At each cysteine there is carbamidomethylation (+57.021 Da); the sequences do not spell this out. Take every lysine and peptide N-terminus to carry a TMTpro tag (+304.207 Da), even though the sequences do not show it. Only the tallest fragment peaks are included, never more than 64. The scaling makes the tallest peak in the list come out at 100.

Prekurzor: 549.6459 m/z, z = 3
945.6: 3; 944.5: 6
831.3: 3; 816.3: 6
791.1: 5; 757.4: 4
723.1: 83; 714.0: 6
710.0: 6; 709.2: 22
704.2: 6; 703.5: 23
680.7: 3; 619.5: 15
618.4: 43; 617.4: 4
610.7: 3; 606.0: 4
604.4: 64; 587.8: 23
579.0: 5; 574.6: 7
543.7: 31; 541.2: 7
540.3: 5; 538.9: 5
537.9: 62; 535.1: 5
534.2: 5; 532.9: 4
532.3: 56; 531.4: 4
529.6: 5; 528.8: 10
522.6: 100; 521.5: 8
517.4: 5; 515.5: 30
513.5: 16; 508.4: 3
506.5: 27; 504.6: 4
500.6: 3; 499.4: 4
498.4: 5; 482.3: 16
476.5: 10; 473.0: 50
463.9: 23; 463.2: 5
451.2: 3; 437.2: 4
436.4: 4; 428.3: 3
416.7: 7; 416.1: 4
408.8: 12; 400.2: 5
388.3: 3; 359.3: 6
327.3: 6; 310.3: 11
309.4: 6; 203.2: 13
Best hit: VLTPTQVMNRPS [secure]
Mods: only the fixed ones
Chemical formula: C65[13C]7H124N18[15N]2O21S
Calculated mass: 1645.9146 Da
Precursor error: +0.8 ppm
Matched intensity: 61%
Bonds covered: 8 of 11
Taxon: Mus musculus
Stretches of unproven order: V1-L2, P4-T5, P11-S12
Marked peaks:
203.2,y2+
359.3,y3+
604.4,y5+
703.5,y6+
831.3,y7+
515.5,y9++
517.4,b2+
618.4,b3+
408.8,b5++
944.5,b6+
473.0,b6++
522.6,b7++
587.8,b8++
723.1,b10++
506.5,y9-H2O++
463.9,b6-H2O++
513.5,b7-H2O++
543.7,p-H2O+++
619.5,b3+ 13C
945.6,b6+ 13C

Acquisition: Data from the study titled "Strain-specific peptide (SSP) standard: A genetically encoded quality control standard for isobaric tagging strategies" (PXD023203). Material from Mus musculus was analysed. Conditions of this sample: material: liver; mixed channels: liver from 8 mouse strains (129S1/SvImJ, A/J, C57BL/6J, CAST/EiJ, NOD/ShiLtJ, NZO/HlLtJ, PWK/PhJ, WSB/EiJ). enzyme=trypsin. The instrument in this experiment was Orbitrap Eclipse; ions were fragmented by CID. Fragments were measured at unit resolution, so match them within 0.5 m/z.